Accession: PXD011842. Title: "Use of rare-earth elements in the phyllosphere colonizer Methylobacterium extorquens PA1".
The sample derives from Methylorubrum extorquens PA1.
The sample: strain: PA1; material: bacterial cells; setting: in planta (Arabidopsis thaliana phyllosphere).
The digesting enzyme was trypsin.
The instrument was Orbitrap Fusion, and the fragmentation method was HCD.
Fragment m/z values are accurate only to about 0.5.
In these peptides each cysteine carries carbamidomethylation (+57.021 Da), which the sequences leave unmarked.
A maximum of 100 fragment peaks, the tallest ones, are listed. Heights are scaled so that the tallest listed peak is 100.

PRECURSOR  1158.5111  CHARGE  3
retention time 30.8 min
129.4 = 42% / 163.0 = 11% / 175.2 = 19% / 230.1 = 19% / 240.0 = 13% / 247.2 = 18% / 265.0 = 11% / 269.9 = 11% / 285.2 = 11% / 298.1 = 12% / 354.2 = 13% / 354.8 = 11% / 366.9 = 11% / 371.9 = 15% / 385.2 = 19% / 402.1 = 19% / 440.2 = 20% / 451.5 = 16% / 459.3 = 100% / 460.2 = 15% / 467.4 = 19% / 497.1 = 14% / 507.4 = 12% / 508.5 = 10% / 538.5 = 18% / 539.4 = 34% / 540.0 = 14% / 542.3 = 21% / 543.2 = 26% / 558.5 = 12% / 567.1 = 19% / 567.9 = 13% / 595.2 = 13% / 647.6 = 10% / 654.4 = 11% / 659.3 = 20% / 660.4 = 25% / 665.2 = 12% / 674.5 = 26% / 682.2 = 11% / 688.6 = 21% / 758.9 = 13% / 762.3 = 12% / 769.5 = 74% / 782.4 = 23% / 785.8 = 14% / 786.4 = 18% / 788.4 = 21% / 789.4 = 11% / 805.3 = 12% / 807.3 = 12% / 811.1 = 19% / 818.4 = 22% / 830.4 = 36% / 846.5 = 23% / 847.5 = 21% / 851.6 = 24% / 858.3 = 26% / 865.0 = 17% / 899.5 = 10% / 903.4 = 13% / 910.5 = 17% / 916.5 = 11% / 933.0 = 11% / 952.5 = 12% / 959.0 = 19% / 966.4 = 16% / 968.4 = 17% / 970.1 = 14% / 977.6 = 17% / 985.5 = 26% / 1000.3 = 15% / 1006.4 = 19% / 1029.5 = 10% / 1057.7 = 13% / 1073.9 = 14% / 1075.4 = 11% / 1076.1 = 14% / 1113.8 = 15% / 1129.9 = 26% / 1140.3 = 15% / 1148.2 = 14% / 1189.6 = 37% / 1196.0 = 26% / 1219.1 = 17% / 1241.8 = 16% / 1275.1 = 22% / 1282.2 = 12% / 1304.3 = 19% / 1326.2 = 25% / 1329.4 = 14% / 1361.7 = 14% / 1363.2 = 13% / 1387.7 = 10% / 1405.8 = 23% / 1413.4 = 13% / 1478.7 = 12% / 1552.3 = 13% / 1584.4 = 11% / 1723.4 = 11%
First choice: SGSGTTSSSASSSSTGSGSTM(+15.99)TTTGDGDCVVTVPSKK as its M+1 isotope (90%)
PTMs: oxidation on M21
Explained intensity: 16%
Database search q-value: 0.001
Source protein: Glycosyl hydrolase (Mchl_2488, B7L0V9)
Position in protein: 89-125
Identified fragments:
| m/z | ion |
|---|---|
| 459.3 | y4 |
| 558.5 | y5 |
| 659.3 | y6 |
| 1189.6 | y11 |
| 1361.7 | y13 |
| 782.4 | y15^2 |
| 1029.5 | y20^2 |
| 1282.2 | y26^2 |
| 665.2 | b8 |
| 910.5 | b11 |
| 1329.4 | b16 |
| 805.3 | b10-18 |
| 460.2 | y4 isotope |